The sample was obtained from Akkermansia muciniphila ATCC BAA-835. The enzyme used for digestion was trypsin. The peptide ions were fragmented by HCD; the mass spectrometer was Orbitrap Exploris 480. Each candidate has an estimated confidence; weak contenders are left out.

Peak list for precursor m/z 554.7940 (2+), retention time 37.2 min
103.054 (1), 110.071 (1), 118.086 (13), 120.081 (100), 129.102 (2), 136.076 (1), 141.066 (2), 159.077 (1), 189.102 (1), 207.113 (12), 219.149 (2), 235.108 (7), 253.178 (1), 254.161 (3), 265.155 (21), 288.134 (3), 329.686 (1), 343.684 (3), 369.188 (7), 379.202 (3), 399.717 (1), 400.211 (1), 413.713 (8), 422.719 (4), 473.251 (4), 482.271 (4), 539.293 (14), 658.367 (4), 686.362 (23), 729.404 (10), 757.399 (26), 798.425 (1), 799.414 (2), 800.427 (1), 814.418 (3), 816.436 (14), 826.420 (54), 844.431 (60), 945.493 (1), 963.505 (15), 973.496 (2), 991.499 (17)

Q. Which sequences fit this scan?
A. RPDIGFASFV
Probability correct: 0.99

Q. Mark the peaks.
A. 118.086: y1 | 120.081: immonium F | 141.066: int. AS-H2O | 159.077: int. AS | 207.113: int. SF-CO | 235.108: int. SF | 254.161: b2 | 265.155: y2 | 343.684: b6++ | 369.188: b3 | 379.202: b7++ | 413.713: b8-H2O++ | 422.719: b8++ | 482.271: b4 | 539.293: b5 | 658.367: a6 | 686.362: b6 | 729.404: a7 | 757.399: b7 | 816.436: a8 | 826.420: b8-H2O | 844.431: b8 | 963.505: a9 | 973.496: b9-H2O | 991.499: b9

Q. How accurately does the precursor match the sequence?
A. m/z (calc) = 554.7929; error = +1.9 ppm.

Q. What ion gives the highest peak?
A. The peak at m/z 120.081 is the ion immonium F, which here means the immonium ion of phenylalanine.

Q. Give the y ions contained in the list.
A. y1 and y2.